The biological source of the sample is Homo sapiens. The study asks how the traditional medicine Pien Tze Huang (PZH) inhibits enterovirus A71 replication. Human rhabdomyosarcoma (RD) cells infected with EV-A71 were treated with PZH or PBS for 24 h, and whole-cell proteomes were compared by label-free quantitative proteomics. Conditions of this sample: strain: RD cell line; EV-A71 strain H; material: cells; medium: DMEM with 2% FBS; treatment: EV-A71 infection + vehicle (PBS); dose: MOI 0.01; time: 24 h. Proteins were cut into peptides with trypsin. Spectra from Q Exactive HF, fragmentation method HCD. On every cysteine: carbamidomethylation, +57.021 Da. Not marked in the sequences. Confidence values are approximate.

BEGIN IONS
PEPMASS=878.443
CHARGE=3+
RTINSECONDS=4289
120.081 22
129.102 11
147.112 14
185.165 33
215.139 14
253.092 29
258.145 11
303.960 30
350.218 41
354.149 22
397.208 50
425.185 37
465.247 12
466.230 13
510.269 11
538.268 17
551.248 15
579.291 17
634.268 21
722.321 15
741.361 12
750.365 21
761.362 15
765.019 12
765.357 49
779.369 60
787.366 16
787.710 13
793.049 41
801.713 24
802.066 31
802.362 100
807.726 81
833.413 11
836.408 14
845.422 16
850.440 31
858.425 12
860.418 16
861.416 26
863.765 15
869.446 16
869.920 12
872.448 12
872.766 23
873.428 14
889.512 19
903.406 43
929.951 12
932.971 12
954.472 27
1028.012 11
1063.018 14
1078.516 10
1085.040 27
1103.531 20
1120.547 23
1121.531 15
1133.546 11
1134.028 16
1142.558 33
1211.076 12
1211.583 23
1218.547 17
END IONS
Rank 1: VIHDNFGIVEGLMTTVHAITATQK, carrying a calcium ion in place of two protons (+37.947 Da) at an undetermined site - uncertain
Measured neutral mass: 2632.307 Da
Assignments:
y22+++	807.726
b7-H2O	765.357
b3	350.218
a2	185.165
y21++	1142.558
y20++	1085.040
y18++	954.472
b21-H2O++	1120.547
precursor-NH3+++	872.766
y22++ M+1	1211.583
imm. F	120.081
b5	579.291
y23+++	845.422
y21-NH3++	1134.028
y16++	869.446
y16-H2O++	860.418
y1	147.112
y22++	1211.076
precursor-H2O+++	872.448
b4	465.247
y21-H2O++	1133.546
y1-H2O	129.102
y19++	1028.012
y2-NH3	258.145